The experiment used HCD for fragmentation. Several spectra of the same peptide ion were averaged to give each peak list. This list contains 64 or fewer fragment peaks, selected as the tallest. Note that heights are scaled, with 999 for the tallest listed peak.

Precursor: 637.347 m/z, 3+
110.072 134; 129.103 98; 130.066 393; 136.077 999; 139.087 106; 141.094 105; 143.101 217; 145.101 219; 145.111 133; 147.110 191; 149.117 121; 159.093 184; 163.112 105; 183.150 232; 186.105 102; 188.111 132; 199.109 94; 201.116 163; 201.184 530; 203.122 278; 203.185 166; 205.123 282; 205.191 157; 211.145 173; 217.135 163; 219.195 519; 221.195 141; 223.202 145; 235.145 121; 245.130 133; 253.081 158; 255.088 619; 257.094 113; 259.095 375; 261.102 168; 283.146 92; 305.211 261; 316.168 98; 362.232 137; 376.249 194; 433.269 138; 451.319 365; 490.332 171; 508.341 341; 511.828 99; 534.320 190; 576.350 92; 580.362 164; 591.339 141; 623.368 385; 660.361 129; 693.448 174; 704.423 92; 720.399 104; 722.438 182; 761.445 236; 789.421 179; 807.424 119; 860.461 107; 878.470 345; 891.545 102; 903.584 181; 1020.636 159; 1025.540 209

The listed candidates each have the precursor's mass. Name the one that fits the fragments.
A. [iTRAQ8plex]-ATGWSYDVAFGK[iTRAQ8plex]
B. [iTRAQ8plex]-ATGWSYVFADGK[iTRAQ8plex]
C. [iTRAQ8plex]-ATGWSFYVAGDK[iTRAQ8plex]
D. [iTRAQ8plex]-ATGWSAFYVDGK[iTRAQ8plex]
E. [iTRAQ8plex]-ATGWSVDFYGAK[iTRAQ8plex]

D

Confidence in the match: secure
Explained peaks:
m/z 136.077: imm(Y)
m/z 623.368: y3
m/z 451.319: y1
m/z 878.470: b6
m/z 508.341: y2
m/z 305.211: intact tag
m/z 1025.540: b7
m/z 376.249: b1
m/z 534.320: b3
m/z 159.093: imm(W)
m/z 722.438: y4
m/z 789.421: b5-H2O
m/z 490.332: y2-H2O
m/z 807.424: b5
m/z 860.461: b6-H2O
m/z 720.399: b4
m/z 704.423: y4-H2O